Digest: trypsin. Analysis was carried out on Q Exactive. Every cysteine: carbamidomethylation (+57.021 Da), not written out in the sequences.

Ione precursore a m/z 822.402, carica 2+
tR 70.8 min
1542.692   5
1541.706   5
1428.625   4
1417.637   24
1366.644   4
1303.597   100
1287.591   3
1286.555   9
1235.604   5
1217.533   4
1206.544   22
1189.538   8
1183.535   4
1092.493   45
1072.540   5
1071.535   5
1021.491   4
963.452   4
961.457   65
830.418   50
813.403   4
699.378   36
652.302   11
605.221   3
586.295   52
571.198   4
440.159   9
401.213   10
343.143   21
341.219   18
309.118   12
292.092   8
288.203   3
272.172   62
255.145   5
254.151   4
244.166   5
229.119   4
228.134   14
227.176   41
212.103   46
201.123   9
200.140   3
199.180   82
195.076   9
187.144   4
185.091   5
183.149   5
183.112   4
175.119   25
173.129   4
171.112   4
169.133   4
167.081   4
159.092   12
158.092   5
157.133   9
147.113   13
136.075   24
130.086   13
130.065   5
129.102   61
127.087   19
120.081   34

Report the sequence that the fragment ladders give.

Converting the precursor at m/z 822.402 (2+) to neutral mass gives 1642.789 Da.

From a start of water plus a proton (19.018), the y ions read from the C-terminal end:
y1 175.119: +156.101 = R
y2 272.172: +97.053 = P
y3 401.213: +129.041 = E
y5 586.295: +185.082 = possibly A + N, or G + Q (order not shown)
y6 699.378: +113.083 = L/I
y7 830.418: +131.040 = M
y8 961.457: +131.039 = M
y9 1092.493: +131.036 = M
y10 1206.544: +114.051 = N
y11 1303.597: +97.053 = P
y12 1417.637: +114.040 = N
Final y -> MH+: 226.16 = maybe L/I + L/I

b series, N-terminal residue first, counted from a proton (1.007):
b2 227.176: +226.169 = maybe L/I + L/I
b3 341.219: +114.043 = N

From these steps alone: [226.169]NPNMMML[185.082]EPR. L is written for L/I.

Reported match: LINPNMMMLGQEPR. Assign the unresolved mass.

- LI: calculated 226.168, observed 226.169
- GQ: calculated 185.080, observed 185.082
Peptide mass: 1642.799 Da (calculated).

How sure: good
Fragment assignments: 158.09 y1-NH3, 171.11 internal-LG, 175.12 y1, 199.18 a2, 200.14 internal-IN-CO, 212.10 internal-NP, 227.18 b2, 228.13 internal-IN, 255.15 y2-NH3, 272.17 y2, 341.22 b3, 343.14 internal-PNM, 401.21 y3, 586.30 y5, 605.22 internal-PNMMM, 652.30 y11++, 699.38 y6, 813.40 prec-H2O++, 830.42 y7, 961.46 y8, 1092.49 y9, 1206.54 y10, 1303.60 y11, 1417.64 y12